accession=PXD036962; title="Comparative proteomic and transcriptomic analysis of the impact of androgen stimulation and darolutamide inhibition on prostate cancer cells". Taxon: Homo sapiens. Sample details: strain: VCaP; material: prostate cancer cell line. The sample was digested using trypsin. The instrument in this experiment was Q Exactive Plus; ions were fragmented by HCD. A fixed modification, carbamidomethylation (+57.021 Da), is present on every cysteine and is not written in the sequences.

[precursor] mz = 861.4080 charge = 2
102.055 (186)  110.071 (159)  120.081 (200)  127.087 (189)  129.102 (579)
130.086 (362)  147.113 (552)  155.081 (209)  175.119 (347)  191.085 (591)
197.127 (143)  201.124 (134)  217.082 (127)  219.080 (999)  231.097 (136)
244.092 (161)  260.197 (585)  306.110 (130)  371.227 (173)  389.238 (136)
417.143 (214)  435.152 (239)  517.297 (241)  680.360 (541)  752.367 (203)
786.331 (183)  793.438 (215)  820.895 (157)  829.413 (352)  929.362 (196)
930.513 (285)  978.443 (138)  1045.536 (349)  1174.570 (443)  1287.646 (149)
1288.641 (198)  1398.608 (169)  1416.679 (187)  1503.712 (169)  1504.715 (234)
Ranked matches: {"M(ox)ASEIEDHIYQELK": "99%"}
Modified residues: oxidation on M1
Molecular formula: C74H116N18O27S
Monoisotopic mass: 1720.7978 Da
Error: +2.1 ppm
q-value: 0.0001
Species: Homo sapiens
Precursor neutral mass: 1720.801 Da
Ions assigned:
102.055  imm(E)
110.071  imm(H)
129.102  y1-H2O
130.086  y1-NH3
147.113  y1
155.081  b2-CH4SO
191.085  a2
217.082  int(SE)
219.080  b2
260.197  y2
306.110  b3
371.227  y3-H2O
389.238  y3
417.143  b4-H2O
435.152  b4
517.297  y4
680.360  y5
752.367  y12++
793.438  y6
929.362  b8
930.513  y7
978.443  b9-CH4SO
1045.536  y8
1174.570  y9
1287.646  y10
1288.641  y10 M+1
1398.608  b12-CH4SO
1416.679  y11
1503.712  y12
1504.715  y12 M+1